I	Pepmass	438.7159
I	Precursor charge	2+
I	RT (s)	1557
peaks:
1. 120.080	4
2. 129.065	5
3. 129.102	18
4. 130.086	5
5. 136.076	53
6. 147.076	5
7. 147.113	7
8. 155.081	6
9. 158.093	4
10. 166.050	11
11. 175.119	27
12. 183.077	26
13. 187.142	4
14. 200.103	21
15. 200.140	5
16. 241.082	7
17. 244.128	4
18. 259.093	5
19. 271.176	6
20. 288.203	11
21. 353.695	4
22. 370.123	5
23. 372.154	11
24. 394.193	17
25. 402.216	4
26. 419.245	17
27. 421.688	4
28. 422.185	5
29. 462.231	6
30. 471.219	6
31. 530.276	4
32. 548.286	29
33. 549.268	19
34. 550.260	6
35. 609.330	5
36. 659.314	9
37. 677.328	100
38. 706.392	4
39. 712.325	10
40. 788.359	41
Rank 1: AQEEMLR - 99%
Elemental formula: C35H61N11O13S; Monoisotopic mass: 875.4171 Da; Explained intensity: 61%; Bonds covered: 5 of 6; Protein: Talin-1 (TLN1, Q9Y490); Position in protein: 2504-2510; Neutral mass: 875.417 Da; Peptide ends: one end was not made by the enzyme
Fragment ions: y1-NH3 (158.093), y1 (175.119), b2-NH3 (183.077), b2 (200.103), internal EE-H2O (241.082), internal EE (259.093), y2-NH3 (271.176), y2 (288.203), y6-H2O 2+ (394.193), y3-NH3 (402.216), y3 (419.245), y4-H2O (530.276), y4 (548.286), y5-H2O (659.314), y5 (677.328), y6-NH3 (788.359)

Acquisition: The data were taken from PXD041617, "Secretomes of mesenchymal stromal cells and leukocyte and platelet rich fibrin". The sample was taken from Homo sapiens. Sample details: material: L-PRF conditioned medium; extract: conditioned medium, 3 kDa ultrafiltration. Proteins were digested with trypsin. The mass spectrometer used was LTQ Orbitrap Elite, with HCD as the fragmentation method.